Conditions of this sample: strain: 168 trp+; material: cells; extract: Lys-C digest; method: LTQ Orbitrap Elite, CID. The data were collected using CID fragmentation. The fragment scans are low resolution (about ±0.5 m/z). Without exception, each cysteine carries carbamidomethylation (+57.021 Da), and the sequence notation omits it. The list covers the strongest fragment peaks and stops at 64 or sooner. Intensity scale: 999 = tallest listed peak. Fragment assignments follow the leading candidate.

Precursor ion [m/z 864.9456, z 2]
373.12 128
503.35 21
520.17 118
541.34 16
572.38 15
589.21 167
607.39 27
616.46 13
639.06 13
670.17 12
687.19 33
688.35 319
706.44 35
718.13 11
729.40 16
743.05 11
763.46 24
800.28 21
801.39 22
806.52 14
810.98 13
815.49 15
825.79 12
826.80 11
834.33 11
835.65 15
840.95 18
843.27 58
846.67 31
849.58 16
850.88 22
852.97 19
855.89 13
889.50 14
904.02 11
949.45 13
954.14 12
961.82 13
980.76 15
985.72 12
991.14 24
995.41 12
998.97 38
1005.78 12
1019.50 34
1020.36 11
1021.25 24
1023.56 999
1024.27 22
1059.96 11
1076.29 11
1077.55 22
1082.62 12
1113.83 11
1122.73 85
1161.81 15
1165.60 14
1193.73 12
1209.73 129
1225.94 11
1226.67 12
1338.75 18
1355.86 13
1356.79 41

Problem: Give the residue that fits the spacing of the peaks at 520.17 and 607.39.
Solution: The gap comes to 87.22. The residue that fits is serine (S), residue mass 87.03.

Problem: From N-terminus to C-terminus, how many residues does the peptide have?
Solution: Number of residues: 14.

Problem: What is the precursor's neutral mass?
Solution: The calculation (m/z − 1.00728) × 2 returns 1727.877 Da.

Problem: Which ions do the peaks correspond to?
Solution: 503.35 y4, 763.46 y6 +FI, 1023.56 y8 +PY, 1122.73 y9 +V, 1209.73 y10 +S, 1356.79 y11 +F, 800.28 y13++ +EL, 373.12 b3 +(carb)-SEL, 520.17 b4 +F, 607.39 b5 +S, 706.44 b6 +V, 589.21 b5-H2O, 688.35 b6-H2O

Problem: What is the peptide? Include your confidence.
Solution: (carb)-SELFSVPYFIENLK
Confidence: 85%